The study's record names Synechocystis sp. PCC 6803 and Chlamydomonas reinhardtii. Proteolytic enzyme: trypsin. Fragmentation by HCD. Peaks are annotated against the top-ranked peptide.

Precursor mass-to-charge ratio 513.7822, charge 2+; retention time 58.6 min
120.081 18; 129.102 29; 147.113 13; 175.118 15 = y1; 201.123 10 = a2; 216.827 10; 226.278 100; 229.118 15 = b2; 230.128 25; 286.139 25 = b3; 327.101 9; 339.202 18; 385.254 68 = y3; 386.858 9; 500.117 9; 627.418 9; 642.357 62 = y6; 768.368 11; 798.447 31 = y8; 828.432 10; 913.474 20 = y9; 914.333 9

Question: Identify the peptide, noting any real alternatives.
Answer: LDGVAADPLR 0.99

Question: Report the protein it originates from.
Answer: Uncharacterized protein (CHLRE_10g439900v5, A0A2K3DAF7, Chlamydomonas reinhardtii), residues 479 to 488.